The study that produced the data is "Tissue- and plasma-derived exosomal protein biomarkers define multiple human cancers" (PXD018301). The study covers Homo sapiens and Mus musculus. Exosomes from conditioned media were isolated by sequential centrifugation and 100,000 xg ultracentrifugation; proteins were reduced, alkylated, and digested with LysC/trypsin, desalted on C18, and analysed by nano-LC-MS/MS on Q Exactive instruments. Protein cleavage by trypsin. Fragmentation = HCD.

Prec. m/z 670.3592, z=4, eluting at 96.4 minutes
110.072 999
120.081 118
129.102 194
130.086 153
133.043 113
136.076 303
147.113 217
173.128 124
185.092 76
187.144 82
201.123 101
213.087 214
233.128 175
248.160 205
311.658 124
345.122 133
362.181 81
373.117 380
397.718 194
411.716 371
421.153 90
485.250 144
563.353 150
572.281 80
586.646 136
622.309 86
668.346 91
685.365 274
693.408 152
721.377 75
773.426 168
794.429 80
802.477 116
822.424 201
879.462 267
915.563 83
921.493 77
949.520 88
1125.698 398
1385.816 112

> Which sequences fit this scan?
VTHSFLHVPDC[+57.0215]PYPLLGRDLLTK 99%

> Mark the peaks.
- y1, 147.113
- y2, 248.160
- y7, 802.477
- y8, 915.563
- y10, 1125.698
- y10^2, 563.353
- y12, 1385.816
- y12^2, 693.408
- y13^2, 773.426
- y15^2, 879.462
- y15^3, 586.646
- b2, 201.123
- b5, 572.281
- b6, 685.365
- b7, 822.424
- b7^2, 411.716
- b8, 921.493
- y1-18, 129.102
- y1-17, 130.086
- a2, 173.128
- a7, 794.429
- PD-28 internal, 185.092
- PD internal, 213.087
- PDC[+57.0215] internal, 373.117
- C[+57.0215]PY internal, 421.153
- HSFL internal, 485.250
- H immonium, 110.072
- F immonium, 120.081
- C(cam) immonium, 133.043
- Y immonium, 136.076